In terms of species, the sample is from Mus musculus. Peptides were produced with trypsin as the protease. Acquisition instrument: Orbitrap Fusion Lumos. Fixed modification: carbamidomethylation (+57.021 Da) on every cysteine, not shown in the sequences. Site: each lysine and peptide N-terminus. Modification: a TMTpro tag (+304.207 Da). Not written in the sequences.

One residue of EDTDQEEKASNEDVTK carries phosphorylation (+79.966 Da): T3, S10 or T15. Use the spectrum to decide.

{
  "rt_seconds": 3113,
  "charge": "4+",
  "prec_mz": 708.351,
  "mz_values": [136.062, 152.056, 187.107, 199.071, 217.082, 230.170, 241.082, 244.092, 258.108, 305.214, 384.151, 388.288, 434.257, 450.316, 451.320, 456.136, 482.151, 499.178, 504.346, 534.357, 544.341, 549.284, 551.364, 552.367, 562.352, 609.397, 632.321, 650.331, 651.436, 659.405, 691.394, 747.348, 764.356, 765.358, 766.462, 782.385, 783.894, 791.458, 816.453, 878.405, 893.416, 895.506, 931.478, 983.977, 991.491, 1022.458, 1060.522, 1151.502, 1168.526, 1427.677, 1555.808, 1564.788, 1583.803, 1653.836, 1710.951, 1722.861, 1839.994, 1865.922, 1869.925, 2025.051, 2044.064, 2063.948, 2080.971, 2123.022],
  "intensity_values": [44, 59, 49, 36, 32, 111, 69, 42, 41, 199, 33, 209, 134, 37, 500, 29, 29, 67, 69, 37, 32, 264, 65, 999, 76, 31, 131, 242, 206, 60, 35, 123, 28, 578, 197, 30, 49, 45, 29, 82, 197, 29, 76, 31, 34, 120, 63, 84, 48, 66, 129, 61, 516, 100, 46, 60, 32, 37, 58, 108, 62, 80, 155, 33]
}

S10 accounts for y2+ at 552.367, y3+ at 651.436 and y4+ at 766.462, which T15 cannot do. What is seen for b3+ at 650.331, b4+ at 765.358 and b8+ at 1583.803 fits S10 and does not fit T3. The modification sits at S10, so the peptide is EDTDQEEKAS[+79.9663]NEDVTK.

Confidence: 99%
Peak identities: y1+ (451.320), y2+ (552.367), y3+ (651.436), y4+ (766.462), y5+ (895.506), b1+ (434.257), b2+ (549.284), b3+ (650.331), b4+ (765.358), b5+ (893.416), b6+ (1022.458), b7+ (1151.502), b8+ (1583.803), y2-H2O+ (534.357), y9-H3PO4++ (791.458), y10-H3PO4+ (1710.951), y11-H3PO4+ (1839.994), b3-H2O+ (632.321), b4-H2O+ (747.348), b8-NH3++ (783.894), b12-H3PO4++ (983.977), a8+ (1555.808), internal DT-H2O (199.071), internal DT (217.082), internal DQ (244.092), internal QE (258.108), internal KA (504.346), internal EK-H2O (544.341), internal EK (562.352), internal EEK (691.394), intact tag (305.214)